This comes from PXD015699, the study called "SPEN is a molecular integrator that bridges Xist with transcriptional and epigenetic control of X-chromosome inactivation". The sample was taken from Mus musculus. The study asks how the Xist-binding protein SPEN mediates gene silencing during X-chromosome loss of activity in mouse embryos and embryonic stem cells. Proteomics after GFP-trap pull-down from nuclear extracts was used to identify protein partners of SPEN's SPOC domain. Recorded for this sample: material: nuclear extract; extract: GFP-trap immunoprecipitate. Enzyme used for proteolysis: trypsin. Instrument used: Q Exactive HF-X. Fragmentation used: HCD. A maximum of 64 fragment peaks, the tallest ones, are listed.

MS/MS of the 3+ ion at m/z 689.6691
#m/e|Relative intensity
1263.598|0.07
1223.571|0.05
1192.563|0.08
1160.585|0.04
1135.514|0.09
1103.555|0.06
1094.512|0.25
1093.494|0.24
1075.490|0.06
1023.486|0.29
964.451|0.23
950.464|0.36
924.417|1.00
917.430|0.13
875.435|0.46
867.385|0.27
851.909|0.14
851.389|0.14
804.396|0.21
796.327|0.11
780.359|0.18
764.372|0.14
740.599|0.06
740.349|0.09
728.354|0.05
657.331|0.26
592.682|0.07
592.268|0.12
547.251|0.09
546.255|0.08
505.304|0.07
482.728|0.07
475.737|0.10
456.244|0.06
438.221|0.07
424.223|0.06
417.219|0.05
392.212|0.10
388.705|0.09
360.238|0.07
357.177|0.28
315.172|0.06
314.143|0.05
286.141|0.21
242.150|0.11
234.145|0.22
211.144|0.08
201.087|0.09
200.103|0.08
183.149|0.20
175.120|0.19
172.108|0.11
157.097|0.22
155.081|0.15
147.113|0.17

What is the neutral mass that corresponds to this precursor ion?
Take the m/z, subtract 1.00728, multiply what remains by 3, and you get 2065.985 Da.

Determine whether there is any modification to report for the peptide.
No modifications to list.

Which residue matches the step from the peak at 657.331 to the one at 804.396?
Observed 147.065, residue mass 147.068, matched to phenylalanine (F).

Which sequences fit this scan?
TERGNVFAVEAENREMSK
Est. probability: 0.99
Not ruled out: none found

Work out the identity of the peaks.
y1 147.113 | y2 234.145 | b8++ 438.221 | y8++ 482.728 | y9++ 547.251 | b6 657.331 | y6 764.372 | b7 804.396 | b15++ 851.909 | b8 875.435 | b16++ 917.430 | y8 964.451 | y9-H2O 1075.490 | y9 1093.494 | b10 1103.555 | y10 1192.563 | y11 1263.598

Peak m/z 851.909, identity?
The signal at m/z 851.909 is annotated b15++: the first 15 residues (TERGNVFAVEAENRE), charge 2+.

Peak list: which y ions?
y1, y2, y6, y8, y9, y10 and y11.

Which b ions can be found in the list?
b6, b7, b8, b10, b15 and b16.